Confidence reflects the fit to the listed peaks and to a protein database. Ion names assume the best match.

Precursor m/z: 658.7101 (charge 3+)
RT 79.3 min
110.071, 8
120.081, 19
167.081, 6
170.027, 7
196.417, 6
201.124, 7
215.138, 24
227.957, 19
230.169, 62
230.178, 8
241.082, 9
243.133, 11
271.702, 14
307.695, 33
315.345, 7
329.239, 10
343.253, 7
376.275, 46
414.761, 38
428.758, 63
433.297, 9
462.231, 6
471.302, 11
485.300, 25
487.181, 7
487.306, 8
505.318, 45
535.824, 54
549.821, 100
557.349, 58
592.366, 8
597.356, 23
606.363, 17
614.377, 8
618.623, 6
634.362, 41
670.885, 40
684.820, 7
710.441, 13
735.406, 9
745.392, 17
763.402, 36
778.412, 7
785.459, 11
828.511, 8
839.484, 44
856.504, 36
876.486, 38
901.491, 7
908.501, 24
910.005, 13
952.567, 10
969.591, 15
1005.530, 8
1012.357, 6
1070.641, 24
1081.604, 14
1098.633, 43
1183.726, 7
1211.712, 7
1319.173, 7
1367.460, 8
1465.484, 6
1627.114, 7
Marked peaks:
215.138 internal-LE-CO
230.169 tag ion
243.133 internal-LE
307.695 b3++
343.253 b1+
376.275 y1+
428.758 b5++
485.300 b6++
487.306 y2-H2O+
505.318 y2+
549.821 b7++
597.356 b3-NH3+
606.363 b8++
614.377 b3+
634.362 y3+
670.885 b9++
710.441 b4-NH3+
735.406 b10++
745.392 y4-H2O+
763.402 y4+
828.511 a5+
839.484 b5-NH3+
856.504 b5+
876.486 y5+
952.567 b6-NH3+
969.591 b6+
1005.530 y6+
1070.641 a7+
1081.604 b7-NH3+
1098.633 b7+
1183.726 a8+
1211.712 b8+
Leading candidate: [TMT6plex]-IRDLELELEEEK[TMT6plex]
Confidence: 99%
Molecular formula: C81[13C]8H150N18[15N]2O29
Calculated mass: 1973.1087 Da
Cleavages seen: 9 of 11
Observed mass: 1973.108 Da
Stretches of unproven order: R2-D3, L4-E5

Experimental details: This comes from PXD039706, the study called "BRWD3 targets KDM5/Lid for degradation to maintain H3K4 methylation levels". Sample from Drosophila melanogaster. Sample conditions: material: embryos; time: 18-24 h after egg laying; extract: anti-HA immunoprecipitation; mixed conditions: BRWD3-HA IP and Oregon-R control IP, 3 replicates each. The proteins were cleaved with trypsin. MS2 spectra: HCD, acquired on Orbitrap Fusion.